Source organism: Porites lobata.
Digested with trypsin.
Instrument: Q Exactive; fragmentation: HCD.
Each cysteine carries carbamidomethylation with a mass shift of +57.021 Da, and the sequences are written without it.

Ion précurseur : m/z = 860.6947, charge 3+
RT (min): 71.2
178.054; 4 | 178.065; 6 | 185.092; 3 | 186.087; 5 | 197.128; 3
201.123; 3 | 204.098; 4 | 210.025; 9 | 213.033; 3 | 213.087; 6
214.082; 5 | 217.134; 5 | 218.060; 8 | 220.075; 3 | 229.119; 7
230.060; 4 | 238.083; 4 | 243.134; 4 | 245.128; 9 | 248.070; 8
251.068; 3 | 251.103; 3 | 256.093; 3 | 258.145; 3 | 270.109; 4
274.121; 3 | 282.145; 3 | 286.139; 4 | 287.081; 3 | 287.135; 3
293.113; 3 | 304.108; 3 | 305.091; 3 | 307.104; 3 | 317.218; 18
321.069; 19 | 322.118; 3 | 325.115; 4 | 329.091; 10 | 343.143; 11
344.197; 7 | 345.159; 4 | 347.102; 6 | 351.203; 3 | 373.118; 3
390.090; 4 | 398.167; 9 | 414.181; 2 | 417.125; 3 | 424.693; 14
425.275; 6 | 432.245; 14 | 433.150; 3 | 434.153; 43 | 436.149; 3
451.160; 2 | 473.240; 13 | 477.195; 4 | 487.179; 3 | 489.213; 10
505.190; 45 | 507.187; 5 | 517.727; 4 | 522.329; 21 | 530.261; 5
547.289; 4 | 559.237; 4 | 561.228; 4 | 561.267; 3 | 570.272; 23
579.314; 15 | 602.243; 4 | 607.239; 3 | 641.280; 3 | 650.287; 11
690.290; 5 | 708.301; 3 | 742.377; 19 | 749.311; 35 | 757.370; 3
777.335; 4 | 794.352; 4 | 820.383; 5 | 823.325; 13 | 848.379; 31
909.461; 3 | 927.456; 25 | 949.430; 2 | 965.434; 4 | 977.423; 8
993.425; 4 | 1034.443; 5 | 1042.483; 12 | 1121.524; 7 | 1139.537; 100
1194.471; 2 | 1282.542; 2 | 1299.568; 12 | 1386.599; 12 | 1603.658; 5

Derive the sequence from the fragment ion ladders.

Precursor at m/z 860.6947 and 3+, hence neutral mass 2579.062 Da.

y series, reading in from the C-terminus, initial value water plus a proton (19.018):
y? 317.218: +298.200 = a gap (residues unknown)
y? 432.245: +115.027 = D
y? 579.314: +147.069 = F
y? 742.377: +163.063 = Y
y? 927.456: +185.079 = a gap that fits A + N, or G + Q (order open)
y? 1042.483: +115.027 = D
y? 1139.537: +97.054 = P
y? 1299.568: +160.031 = C(+57.02)
y? 1386.599: +87.031 = S
y? 1603.658: +217.059 = a gap that fits C(+57.02) + G (order open)
Step from the last y ion to MH+: 976.41 = a gap (residues unknown)

The b series goes from the N-terminus, and its starting value is a proton (1.007):
b2 321.069: +320.062 = possibly C(+57.02) + C(+57.02)
b3 434.153: +113.084 = L/I
b4 505.190: +71.037 = A
b5 602.243: +97.053 = P
b6 749.311: +147.068 = F
b7 848.379: +99.068 = V
b8 977.423: +129.044 = E
b9 1034.443: +57.020 = G
b10 1194.471: +160.028 = C(+57.02)

Putting the steps together: [gap 320.062]LAPFVEGCSCPD[gap 185.079]YFD[gap 298.200]. This is not a full sequence. L is written for L/I.

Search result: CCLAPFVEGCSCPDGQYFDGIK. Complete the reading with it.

320.062 = C(+57.02)C(+57.02) (calculated 320.061)
185.079 = GQ (calculated 185.080)
298.200 = GIK (calculated 298.200)
Peptide mass: 2579.059 Da (calculated).

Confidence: 0.99
Peak labels: 185.092 is internal-PD-CO | 186.087 is internal-GQ | 201.123 is internal-VE-CO | 213.087 is internal-PD | 217.134 is internal-PF-CO | 218.060 is internal-GC | 220.075 is internal-CS-CO | 229.119 is internal-VE | 230.060 is internal-CS-H2O | 245.128 is internal-PF | 248.070 is internal-CS | 270.109 is internal-PDG | 274.121 is internal-CL | 286.139 is internal-VEG | 287.081 is internal-GCS-H2O | 305.091 is internal-GCS | 317.218 is y3+ | 321.069 is b2+ | 329.091 is internal-EGC-H2O | 344.197 is internal-PFV | 345.159 is internal-CLA | 347.102 is internal-EGC | 373.118 is internal-CPD | 398.167 is internal-PDGQ | 432.245 is y4+ | 434.153 is b3+ | 473.240 is internal-PFVE | 477.195 is a4+ | 487.179 is b4-H2O+ | 505.190 is b4+ | 530.261 is internal-PFVEG | 561.228 is internal-PDGQY | 561.267 is y10-H2O++ | 570.272 is y10++ | 579.314 is y5+ | 602.243 is b5+ | 641.280 is y11-H2O++ | 650.287 is y11++ | 690.290 is internal-PFVEGC | 708.301 is internal-PDGQYF | 742.377 is y6+ | 749.311 is b6+ | 820.383 is a7+ | 848.379 is b7+ | 927.456 is y8+ | 949.430 is a8+ | 977.423 is b8+ | 1034.443 is b9+ | 1042.483 is y9+ | 1121.524 is y10-H2O+ | 1139.537 is y10+ | 1194.471 is b10+ | 1282.542 is y11-NH3+ | 1299.568 is y11+ | 1386.599 is y12+ | 1603.658 is y14+